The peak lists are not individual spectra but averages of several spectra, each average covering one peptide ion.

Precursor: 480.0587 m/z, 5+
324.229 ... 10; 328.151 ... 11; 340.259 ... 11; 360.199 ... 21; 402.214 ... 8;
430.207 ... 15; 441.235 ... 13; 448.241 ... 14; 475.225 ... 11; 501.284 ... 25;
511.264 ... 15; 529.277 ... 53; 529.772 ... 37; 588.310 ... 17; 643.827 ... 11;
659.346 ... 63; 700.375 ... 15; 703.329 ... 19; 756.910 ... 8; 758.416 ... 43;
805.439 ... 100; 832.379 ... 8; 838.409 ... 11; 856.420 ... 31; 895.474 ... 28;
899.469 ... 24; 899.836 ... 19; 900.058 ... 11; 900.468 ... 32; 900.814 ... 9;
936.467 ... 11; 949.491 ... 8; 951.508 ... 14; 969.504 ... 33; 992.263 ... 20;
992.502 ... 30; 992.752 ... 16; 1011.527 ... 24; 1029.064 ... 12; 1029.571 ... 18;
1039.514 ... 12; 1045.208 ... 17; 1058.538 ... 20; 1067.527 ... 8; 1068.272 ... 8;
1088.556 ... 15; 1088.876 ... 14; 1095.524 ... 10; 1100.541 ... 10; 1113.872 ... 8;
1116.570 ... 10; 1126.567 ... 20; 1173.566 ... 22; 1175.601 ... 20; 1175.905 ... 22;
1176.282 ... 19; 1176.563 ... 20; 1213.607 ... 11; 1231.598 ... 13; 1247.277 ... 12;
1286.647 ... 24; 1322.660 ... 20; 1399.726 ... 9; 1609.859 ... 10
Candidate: LLLSEAC[Carbamidomethyl]PLILDYHVALDNAR - very high, 99%
Modifications: carbamidomethylation on C7 | Formula: C107H174N28O32S | Calculated monoisotopic mass: 2395.2570 Da | Species: Escherichia coli
Fragment annotation:
324.229 ... 10 [internal PLI]; 328.151 ... 11 [unassigned]; 340.259 ... 11 [b3]; 360.199 ... 21 [y3]; 402.214 ... 8 [unassigned];
430.207 ... 15 [unassigned]; 441.235 ... 13 [unassigned]; 448.241 ... 14 [y8++]; 475.225 ... 11 [y4]; 501.284 ... 25 [unassigned];
511.264 ... 15 [unassigned]; 529.277 ... 53 [unassigned]; 529.772 ... 37 [y9++]; 588.310 ... 17 [y5]; 643.827 ... 11 [y11++];
659.346 ... 63 [y6]; 700.375 ... 15 [y12++]; 703.329 ... 19 [unassigned]; 756.910 ... 8 [y13++]; 758.416 ... 43 [y7];
805.439 ... 100 [y14++]; 832.379 ... 8 [unassigned]; 838.409 ... 11 [unassigned]; 856.420 ... 31 [unassigned]; 895.474 ... 28 [y8];
899.469 ... 24 [unassigned]; 899.836 ... 19 [unassigned]; 900.058 ... 11 [unassigned]; 900.468 ... 32 [unassigned]; 900.814 ... 9 [unassigned];
936.467 ... 11 [unassigned]; 949.491 ... 8 [unassigned]; 951.508 ... 14 [unassigned]; 969.504 ... 33 [unassigned]; 992.263 ... 20 [unassigned];
992.502 ... 30 [unassigned]; 992.752 ... 16 [unassigned]; 1011.527 ... 24 [unassigned]; 1029.064 ... 12 [unassigned]; 1029.571 ... 18 [unassigned];
1039.514 ... 12 [unassigned]; 1045.208 ... 17 [unassigned]; 1058.538 ... 20 [y9]; 1067.527 ... 8 [unassigned]; 1068.272 ... 8 [unassigned];
1088.556 ... 15 [unassigned]; 1088.876 ... 14 [unassigned]; 1095.524 ... 10 [unassigned]; 1100.541 ... 10 [unassigned]; 1113.872 ... 8 [unassigned];
1116.570 ... 10 [unassigned]; 1126.567 ... 20 [unassigned]; 1173.566 ... 22 [y10]; 1175.601 ... 20 [unassigned]; 1175.905 ... 22 [unassigned];
1176.282 ... 19 [unassigned]; 1176.563 ... 20 [unassigned]; 1213.607 ... 11 [unassigned]; 1231.598 ... 13 [unassigned]; 1247.277 ... 12 [unassigned];
1286.647 ... 24 [y11]; 1322.660 ... 20 [unassigned]; 1399.726 ... 9 [y12]; 1609.859 ... 10 [y14]

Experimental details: The sample analysed here came from Escherichia coli. Fragmentation = HCD.